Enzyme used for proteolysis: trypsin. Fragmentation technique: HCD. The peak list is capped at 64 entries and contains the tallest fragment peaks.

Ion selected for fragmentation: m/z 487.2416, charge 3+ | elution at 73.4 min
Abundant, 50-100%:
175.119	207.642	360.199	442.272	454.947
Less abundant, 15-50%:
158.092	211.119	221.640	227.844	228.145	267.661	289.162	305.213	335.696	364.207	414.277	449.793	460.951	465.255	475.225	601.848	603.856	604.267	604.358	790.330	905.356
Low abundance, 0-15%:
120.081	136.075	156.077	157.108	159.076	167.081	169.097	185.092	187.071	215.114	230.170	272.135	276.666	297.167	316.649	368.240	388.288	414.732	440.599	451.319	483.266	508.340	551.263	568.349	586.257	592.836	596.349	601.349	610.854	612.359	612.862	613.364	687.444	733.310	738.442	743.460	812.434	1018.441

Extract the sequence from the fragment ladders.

The neutral mass is 1458.703 Da for the 3+ precursor at m/z 487.2416.

y ions in order from the C-terminus, measured from water plus a proton (19.018):
y1 175.119: +156.101 = R
y? 289.162: +114.043 = possibly N, or G + G
y? 360.199: +71.037 = A
y? 475.225: +115.026 = D
y? 604.267: +129.042 = E
y? 733.310: +129.043 = E
y? 790.330: +57.020 = G
y? 905.356: +115.026 = possibly D
y? 1018.441: +113.085 = L/I
MH+ exceeds the last y ion by 441.27, corresponding to H with the terminal +304.21

These steps get as far as [TMTpro]-HL{115.026}GEEDA{114.043}R, leaving the gaps open. Read L as L or I.

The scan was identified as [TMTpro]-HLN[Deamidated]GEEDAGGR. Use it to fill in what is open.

115.026 Da is N[Deamidated], whose residues add up to 115.027.
114.043 Da is GG, whose residues add up to 114.043.
Total: 1458.702 Da calculated, 1458.703 Da from the precursor.

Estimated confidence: very high
What each peak is: b1 = 442.27, y1 = 175.12, y4 = 360.20, b1²⁺ = 221.64, a1 = 414.28, y8 = 790.33, cleaved tag = 305.21, y9 = 905.36, y1-NH3 = 158.09, y5 = 475.23, y6 = 604.27, b3²⁺ = 335.70, y3 = 289.16, b4²⁺ = 364.21, y1-H2O = 157.11, y2-NH3 = 215.11, y10 = 1018.44, y6-H2O = 586.26, y3-NH3 = 272.14, y7 = 733.31